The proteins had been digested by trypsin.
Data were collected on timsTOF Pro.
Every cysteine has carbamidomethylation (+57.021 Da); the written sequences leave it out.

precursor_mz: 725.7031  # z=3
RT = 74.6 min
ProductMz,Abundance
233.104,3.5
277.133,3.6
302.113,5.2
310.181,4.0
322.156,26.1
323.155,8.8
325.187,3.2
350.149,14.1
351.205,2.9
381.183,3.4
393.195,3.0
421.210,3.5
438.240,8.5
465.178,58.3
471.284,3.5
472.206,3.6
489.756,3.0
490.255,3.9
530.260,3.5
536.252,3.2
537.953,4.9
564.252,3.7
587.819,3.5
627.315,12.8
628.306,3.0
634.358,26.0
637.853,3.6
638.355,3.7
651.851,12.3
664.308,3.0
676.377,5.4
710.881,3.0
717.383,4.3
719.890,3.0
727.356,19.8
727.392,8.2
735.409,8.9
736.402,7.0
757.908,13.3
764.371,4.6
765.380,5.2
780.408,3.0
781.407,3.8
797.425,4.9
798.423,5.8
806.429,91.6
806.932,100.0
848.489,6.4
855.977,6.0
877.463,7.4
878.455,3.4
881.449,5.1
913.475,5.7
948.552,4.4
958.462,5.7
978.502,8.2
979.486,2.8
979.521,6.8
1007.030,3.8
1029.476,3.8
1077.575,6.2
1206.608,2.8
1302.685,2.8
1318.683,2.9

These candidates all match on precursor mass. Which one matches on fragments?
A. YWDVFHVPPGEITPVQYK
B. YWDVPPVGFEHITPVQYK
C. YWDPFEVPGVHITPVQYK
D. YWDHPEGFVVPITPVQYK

YWDVPPVGFEHITPVQYK (B).

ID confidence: 0.99
Peak annotations: 302.113 (internal-WD) | 310.181 (y2) | 322.156 (a2) | 325.187 (internal-PVQ) | 350.149 (b2) | 351.205 (internal-PPVG) | 421.210 (y3-NH3) | 438.240 (y3) | 465.178 (b3) | 530.260 (internal-PVGFE) | 536.252 (a4) | 564.252 (b4) | 627.315 (internal-PPVGFE) | 634.358 (y5) | 664.308 (b11^2) | 717.383 (y6-H2O) | 735.409 (y6) | 757.908 (y13^2) | 797.425 (y14-H2O^2) | 806.429 (y14^2) | 806.932 (y14^2 iso1) | 848.489 (y7) | 855.977 (y15^2) | 913.475 (y16^2) | 1318.683 (y11)